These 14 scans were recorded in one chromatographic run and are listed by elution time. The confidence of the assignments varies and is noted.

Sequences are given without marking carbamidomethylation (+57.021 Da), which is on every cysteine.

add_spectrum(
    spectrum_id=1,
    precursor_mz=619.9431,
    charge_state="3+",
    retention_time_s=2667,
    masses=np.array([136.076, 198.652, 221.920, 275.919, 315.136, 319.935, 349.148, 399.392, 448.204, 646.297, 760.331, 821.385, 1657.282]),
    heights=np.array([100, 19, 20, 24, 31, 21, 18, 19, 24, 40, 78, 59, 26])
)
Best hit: YRDGPGNYNSGYHTEK
Posterior probability: 0.60
Peak identities: {"136.076": "Y immonium", "760.331": "b7", "821.385": "y7", "646.297": "b6", "315.136": "b6-NH3++"}

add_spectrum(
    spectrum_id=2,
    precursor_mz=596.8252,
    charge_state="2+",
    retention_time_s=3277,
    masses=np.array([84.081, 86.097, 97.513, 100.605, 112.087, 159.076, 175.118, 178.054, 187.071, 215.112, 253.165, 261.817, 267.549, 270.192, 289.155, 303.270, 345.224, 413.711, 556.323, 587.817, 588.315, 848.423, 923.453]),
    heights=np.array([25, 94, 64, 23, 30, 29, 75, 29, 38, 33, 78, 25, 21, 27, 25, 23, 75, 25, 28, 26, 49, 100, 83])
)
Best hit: LRATNYEIGR
Posterior probability: 0.90
Peak identities: {"848.423": "b7", "86.097": "L/I immonium", "923.453": "y8", "253.165": "b2-NH3", "175.118": "y1", "345.224": "y3", "588.315": "precursor-NH3++", "215.112": "y2-NH3", "112.087": "R-NH3 immonium", "556.323": "b5", "270.192": "b2", "587.817": "precursor-H2O++"}

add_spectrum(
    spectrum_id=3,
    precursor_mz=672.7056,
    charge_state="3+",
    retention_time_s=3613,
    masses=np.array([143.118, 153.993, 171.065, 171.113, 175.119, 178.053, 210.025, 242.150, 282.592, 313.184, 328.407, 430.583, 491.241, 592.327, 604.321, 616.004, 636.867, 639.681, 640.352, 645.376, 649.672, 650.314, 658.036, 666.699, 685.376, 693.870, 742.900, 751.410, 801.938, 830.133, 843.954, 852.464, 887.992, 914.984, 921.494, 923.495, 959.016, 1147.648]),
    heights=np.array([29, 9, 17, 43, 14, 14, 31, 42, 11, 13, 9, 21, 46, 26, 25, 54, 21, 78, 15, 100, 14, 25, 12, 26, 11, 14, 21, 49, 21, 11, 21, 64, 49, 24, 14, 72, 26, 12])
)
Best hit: VAAATTPDKPRREFTSLR
Posterior probability: 0.90
Peak identities: {"645.376": "y10++", "639.681": "y17+++", "923.495": "y16++", "852.464": "y14++", "616.004": "y16+++", "751.410": "y12++", "171.113": "b2", "242.150": "b3", "143.118": "a2", "959.016": "y17++", "592.327": "y15+++", "666.699": "precursor-H2O+++", "914.984": "y16-NH3++", "742.900": "y12-NH3++", "843.954": "y14-NH3++", "636.867": "y10-NH3++", "801.938": "y13++", "175.119": "y1", "921.494": "b17++", "313.184": "b4"}

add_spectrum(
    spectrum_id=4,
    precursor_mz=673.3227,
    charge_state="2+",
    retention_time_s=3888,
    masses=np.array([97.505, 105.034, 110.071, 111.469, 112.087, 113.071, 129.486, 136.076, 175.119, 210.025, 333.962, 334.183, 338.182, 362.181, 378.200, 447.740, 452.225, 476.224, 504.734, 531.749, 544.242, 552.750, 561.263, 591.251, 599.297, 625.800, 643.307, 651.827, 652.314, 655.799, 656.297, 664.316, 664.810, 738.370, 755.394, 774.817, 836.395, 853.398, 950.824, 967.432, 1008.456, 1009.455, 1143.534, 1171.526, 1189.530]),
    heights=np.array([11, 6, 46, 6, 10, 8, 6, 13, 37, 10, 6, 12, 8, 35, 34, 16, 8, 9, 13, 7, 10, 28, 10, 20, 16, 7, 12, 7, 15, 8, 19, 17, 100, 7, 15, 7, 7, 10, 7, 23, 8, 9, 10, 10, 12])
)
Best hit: [Gln->pyro-Glu]-QIHNDRFNYR
Posterior probability: 0.99
Peak identities: {"664.810": "precursor-NH3++", "110.071": "H immonium", "175.119": "y1", "362.181": "b3", "378.200": "y5++", "552.750": "y8-NH3++", "967.432": "y7-NH3", "591.251": "b5", "664.316": "precursor-H2O++", "599.297": "y4", "755.394": "y5", "136.076": "Y immonium", "504.734": "b8++", "334.183": "a3", "853.398": "y6-NH3", "1143.534": "a9", "1171.526": "b9", "561.263": "y8++", "112.087": "R-NH3 immonium", "476.224": "b4", "1009.455": "b8 M+1", "338.182": "y2", "452.225": "y3", "1008.456": "b8", "738.370": "y5-NH3"}

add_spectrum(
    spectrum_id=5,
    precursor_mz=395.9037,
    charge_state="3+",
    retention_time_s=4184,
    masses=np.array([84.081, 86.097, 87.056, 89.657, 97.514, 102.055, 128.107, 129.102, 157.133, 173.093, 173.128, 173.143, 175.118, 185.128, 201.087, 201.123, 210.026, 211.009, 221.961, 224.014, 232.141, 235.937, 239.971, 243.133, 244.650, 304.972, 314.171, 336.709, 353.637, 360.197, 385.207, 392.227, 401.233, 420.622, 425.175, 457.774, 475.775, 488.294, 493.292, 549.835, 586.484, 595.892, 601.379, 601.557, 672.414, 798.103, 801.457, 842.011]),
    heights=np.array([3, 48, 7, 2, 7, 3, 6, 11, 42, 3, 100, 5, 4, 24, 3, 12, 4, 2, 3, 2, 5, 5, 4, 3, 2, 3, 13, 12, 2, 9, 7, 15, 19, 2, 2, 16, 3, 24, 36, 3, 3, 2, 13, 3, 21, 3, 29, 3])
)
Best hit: SLALEAIKQGR
Posterior probability: 0.99
Peak identities: {"173.128": "a2", "86.097": "L/I immonium", "157.133": "internal LA-CO", "493.292": "y9++", "801.457": "y7", "185.128": "internal LA", "488.294": "y4", "672.414": "y6", "401.233": "y7++", "457.774": "y8++", "392.227": "y7-H2O++", "601.379": "y5", "314.171": "internal ALE", "336.709": "y6++", "201.123": "b2", "360.197": "y3", "385.207": "internal ALEA", "232.141": "y2", "175.118": "y1", "549.835": "y10++", "243.133": "internal LE", "102.055": "E immonium", "84.081": "K-NH3 immonium", "173.093": "internal EA-CO", "201.087": "internal EA", "244.650": "y4++"}

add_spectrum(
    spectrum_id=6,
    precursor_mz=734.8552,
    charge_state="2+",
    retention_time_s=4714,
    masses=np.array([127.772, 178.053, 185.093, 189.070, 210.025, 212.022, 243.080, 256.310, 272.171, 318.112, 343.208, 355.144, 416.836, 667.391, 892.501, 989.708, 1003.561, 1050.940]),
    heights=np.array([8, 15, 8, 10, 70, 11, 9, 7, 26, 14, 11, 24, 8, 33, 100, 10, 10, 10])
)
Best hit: EMGMQPQPNLAPR
Posterior probability: 0.90
Peak identities: {"892.501": "y8", "667.391": "y6", "272.171": "y2", "318.112": "b3", "343.208": "y3", "189.070": "internal MG", "243.080": "b2-H2O"}

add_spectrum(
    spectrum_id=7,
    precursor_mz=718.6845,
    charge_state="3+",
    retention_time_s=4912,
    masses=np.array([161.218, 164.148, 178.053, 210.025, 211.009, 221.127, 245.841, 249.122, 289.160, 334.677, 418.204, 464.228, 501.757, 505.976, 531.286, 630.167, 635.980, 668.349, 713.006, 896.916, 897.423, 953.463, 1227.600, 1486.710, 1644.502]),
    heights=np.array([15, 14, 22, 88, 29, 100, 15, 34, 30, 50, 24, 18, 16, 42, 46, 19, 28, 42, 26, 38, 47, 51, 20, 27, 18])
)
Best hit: TFIKDRYTSDMQHIENR
Posterior probability: 0.90
Peak identities: {"221.127": "a2", "953.463": "y15++", "334.677": "y5++", "897.423": "y14++ M+1", "531.286": "y4", "668.349": "y5", "896.916": "y14++", "249.122": "b2", "289.160": "y2", "635.980": "y15+++", "1486.710": "b12", "713.006": "precursor-NH3+++", "418.204": "y3", "1227.600": "b10", "464.228": "y7++"}

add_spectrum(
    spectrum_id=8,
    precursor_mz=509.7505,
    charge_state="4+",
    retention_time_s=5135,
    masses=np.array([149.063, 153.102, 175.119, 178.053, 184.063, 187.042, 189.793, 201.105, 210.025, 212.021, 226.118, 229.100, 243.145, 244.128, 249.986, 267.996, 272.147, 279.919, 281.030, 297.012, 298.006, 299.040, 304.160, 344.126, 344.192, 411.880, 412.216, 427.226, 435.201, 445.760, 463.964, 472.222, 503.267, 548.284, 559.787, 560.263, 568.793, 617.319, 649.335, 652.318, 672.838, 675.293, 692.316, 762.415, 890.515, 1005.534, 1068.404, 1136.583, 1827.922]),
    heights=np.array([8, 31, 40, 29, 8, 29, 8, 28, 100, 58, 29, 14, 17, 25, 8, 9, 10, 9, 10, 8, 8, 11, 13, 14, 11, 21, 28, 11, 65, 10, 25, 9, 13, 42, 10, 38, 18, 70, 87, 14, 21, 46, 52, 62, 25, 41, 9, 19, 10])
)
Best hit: KNTTDDQPMDKLTLMER
Posterior probability: 0.99
Peak identities: {"649.335": "y5", "617.319": "y10++", "435.201": "y3", "762.415": "y6", "675.293": "b6", "548.284": "y4", "1005.534": "y8", "175.119": "y1", "560.263": "b5", "226.118": "b2-NH3", "201.105": "internal PM-CO", "412.216": "y10+++ M+1", "890.515": "y7", "244.128": "internal DK", "411.880": "y10+++", "672.838": "y11-NH3++", "1136.583": "y9", "568.793": "y9++", "243.145": "b2", "344.126": "internal PMD", "229.100": "internal PM", "503.267": "y8++", "304.160": "y2", "344.192": "b3", "427.226": "b4-H2O", "559.787": "y9-H2O++", "445.760": "y7++", "472.222": "internal PMDK"}

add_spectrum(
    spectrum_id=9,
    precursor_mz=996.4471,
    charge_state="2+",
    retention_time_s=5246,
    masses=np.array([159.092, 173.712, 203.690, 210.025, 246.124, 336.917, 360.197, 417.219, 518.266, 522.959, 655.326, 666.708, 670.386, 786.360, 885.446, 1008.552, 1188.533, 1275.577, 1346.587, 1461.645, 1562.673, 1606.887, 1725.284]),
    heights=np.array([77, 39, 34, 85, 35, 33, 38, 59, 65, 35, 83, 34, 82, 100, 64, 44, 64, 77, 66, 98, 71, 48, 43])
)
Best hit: GVSWTDASSTDVMHTGNAR
Posterior probability: 0.99
Peak identities: {"786.360": "y7", "1461.645": "y14", "655.326": "y6", "1275.577": "y12", "159.092": "W immonium", "1562.673": "y15", "1346.587": "y13", "518.266": "y5", "885.446": "y8", "1188.533": "y11", "417.219": "y4", "360.197": "y3"}

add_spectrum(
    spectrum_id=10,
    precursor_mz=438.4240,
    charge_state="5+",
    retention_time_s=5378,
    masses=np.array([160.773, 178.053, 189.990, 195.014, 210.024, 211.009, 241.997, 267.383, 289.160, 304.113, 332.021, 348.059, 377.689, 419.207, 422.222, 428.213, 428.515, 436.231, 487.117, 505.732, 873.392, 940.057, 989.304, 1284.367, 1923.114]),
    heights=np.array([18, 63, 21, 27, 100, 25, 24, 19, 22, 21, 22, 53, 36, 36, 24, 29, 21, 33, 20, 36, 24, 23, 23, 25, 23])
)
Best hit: RQHAFNTLPLHDANHFGGR
Posterior probability: 0.90
Peak identities: {"377.689": "b6++", "505.732": "y9++", "436.231": "y4", "428.213": "b7++", "422.222": "b3", "873.392": "y8", "289.160": "y3"}

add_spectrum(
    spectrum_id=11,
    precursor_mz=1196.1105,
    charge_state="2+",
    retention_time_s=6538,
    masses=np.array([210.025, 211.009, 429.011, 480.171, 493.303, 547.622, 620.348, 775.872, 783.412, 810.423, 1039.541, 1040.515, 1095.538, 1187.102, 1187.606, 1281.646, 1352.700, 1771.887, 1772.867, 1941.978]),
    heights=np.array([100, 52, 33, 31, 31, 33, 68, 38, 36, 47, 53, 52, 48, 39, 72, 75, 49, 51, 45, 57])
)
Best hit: LAQHGLYQQASGIVDELHQQR
Posterior probability: 0.90
Peak identities: {"1281.646": "y11", "1187.606": "precursor-NH3++", "620.348": "b6", "1941.978": "y17", "1039.541": "b9", "1771.887": "y15", "1352.700": "y12", "1095.538": "y19-NH3++", "810.423": "y6", "1187.102": "precursor-H2O++", "783.412": "b7"}

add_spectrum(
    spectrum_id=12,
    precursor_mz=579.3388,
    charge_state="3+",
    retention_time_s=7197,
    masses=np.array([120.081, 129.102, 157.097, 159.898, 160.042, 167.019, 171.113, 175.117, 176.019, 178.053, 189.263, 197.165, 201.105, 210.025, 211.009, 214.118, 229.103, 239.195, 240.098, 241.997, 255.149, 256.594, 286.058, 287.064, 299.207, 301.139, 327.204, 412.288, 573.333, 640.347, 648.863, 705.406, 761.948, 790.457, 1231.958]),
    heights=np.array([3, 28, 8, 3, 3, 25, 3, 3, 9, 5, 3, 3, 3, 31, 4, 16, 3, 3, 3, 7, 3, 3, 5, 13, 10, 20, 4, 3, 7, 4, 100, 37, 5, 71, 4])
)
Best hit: GVGLLPMQLALSRQPR
Posterior probability: 0.90
Peak identities: {"648.863": "y11++", "790.457": "y14++", "705.406": "y12++", "129.102": "a2", "214.118": "b3", "299.207": "a4", "157.097": "b2", "573.333": "precursor-H2O+++", "761.948": "y13++", "327.204": "b4", "640.347": "y11-NH3++", "175.117": "y1", "171.113": "internal GL"}

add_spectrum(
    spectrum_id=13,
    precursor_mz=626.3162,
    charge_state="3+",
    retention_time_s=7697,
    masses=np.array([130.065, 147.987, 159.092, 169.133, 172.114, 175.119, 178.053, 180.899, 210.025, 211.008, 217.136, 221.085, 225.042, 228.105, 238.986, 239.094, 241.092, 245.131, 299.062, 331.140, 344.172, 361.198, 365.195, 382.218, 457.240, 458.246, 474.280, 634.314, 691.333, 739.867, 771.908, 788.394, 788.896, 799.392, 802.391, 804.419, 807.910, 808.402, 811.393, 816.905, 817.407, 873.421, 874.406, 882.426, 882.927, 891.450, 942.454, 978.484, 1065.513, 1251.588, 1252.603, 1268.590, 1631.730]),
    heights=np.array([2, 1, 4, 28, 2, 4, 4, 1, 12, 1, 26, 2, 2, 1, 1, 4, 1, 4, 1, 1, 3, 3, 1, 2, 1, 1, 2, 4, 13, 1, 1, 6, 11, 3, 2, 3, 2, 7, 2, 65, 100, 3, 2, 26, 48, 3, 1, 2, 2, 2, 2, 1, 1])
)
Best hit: IMGPARWSSSIGCIWR
Posterior probability: 0.99
Peak identities: {"817.407": "y14++ M+1", "816.905": "y14++", "882.927": "y15++ M+1", "882.426": "y15++", "217.136": "a2", "691.333": "y5", "788.394": "y13++", "175.119": "y1", "245.131": "b2", "634.314": "y4", "159.092": "W immonium", "891.450": "y7", "804.419": "y6", "361.198": "y2", "344.172": "y2-NH3", "873.421": "y15-H2O++", "382.218": "internal GPAR", "978.484": "y8", "1251.588": "y10", "474.280": "y3", "1065.513": "y9", "739.867": "y12++", "331.140": "internal IGC"}

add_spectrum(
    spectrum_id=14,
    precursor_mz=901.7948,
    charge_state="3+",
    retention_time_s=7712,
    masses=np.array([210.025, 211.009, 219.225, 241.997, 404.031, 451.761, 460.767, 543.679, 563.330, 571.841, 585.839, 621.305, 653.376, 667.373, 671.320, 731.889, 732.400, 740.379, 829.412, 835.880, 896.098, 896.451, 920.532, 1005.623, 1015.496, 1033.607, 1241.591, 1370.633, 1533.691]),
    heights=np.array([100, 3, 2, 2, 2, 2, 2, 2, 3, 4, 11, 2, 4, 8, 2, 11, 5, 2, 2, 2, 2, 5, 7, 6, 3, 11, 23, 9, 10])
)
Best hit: GIPRPAITNLHYEPEWNYTLYR
Posterior probability: 0.90
Peak identities: {"1241.591": "y9", "1033.607": "b10", "731.889": "b13++", "585.839": "b11++", "1533.691": "y11", "1370.633": "y10", "667.373": "b12++", "920.532": "b9", "1005.623": "a10", "1015.496": "y7", "829.412": "y6", "835.880": "y12++", "451.761": "b9-H2O++", "460.767": "b9++", "621.305": "y9++"}

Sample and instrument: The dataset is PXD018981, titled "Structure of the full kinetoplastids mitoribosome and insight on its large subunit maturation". The study's record names Leishmania tarentolae and Trypanosoma cruzi cruzi. Digested with trypsin. The instrument was Q Exactive.